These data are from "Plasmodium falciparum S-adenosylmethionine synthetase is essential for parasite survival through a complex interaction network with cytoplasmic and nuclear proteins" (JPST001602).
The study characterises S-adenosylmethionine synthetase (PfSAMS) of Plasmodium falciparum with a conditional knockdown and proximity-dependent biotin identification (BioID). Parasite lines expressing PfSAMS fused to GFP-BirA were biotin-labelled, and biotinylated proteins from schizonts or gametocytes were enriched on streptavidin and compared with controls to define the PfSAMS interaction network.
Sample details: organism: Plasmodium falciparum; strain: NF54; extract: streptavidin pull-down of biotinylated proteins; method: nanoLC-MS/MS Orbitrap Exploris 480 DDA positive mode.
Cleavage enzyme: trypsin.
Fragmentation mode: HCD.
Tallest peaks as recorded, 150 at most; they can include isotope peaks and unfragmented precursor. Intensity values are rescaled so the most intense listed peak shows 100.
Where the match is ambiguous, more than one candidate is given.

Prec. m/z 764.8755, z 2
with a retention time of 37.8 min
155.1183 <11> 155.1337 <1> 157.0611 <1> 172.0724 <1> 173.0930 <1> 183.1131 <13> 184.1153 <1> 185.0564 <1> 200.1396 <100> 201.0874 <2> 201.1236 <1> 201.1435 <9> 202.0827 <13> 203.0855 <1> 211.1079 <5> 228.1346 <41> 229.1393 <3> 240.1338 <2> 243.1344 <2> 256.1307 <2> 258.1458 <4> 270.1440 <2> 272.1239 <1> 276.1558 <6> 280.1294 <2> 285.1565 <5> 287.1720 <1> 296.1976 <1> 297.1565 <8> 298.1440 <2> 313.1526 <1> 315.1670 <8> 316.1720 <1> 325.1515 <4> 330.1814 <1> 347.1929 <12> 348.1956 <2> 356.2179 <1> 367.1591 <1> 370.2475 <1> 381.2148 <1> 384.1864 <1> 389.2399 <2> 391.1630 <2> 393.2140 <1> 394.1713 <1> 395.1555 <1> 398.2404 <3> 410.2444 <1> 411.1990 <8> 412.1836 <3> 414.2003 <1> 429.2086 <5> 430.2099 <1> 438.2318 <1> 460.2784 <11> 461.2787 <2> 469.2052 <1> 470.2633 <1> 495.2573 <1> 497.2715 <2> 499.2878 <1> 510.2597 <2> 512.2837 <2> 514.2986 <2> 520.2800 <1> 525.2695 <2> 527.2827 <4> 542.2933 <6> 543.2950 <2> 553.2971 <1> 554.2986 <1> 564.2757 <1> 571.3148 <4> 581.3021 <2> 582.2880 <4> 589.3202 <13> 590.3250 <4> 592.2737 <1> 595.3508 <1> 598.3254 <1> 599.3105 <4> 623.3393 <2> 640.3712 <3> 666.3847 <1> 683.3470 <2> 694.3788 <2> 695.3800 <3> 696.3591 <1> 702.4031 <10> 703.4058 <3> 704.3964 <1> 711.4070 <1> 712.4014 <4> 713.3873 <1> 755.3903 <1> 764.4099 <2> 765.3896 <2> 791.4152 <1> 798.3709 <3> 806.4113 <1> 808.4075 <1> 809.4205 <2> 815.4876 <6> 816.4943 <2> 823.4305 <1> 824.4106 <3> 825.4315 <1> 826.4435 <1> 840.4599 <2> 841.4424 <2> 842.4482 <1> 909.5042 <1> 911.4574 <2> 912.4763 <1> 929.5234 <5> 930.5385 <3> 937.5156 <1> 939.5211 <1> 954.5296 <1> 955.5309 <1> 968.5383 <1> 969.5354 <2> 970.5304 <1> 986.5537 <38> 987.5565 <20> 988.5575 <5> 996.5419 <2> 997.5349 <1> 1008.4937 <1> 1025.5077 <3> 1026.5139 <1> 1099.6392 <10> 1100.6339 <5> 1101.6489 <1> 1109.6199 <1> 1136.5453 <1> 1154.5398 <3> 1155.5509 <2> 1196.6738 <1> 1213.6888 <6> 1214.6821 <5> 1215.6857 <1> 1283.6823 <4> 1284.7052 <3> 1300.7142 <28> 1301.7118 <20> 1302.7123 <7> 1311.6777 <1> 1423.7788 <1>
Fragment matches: y2 = 276.1558; y3 = 389.2399; y4 = 520.2800; y5 = 683.3470; y6 = 798.3709; y7 = 911.4574; y8 = 1025.5077; y9 = 1154.5398; b2 = 228.1346; y2-H2O = 258.1458; b2-NH3 = 211.1079; a2 = 200.1396; internal NFE = 391.1630; a2 iso1 = 201.1435; b2 iso1 = 229.1393; y8 iso1 = 1026.5139; y9 iso1 = 1155.5509
Interpretation: LNFENLDYMLEK (confidence 99%)
Modifications: none; Formula: C69H105N15O22S; Theoretical neutral mass: 1527.7279 Da; Precursor mass error: +5.6 ppm; Bond coverage: 9 of 11; Observed mass: 1527.736 Da; Order taken from the database: L1-N2, E11-K12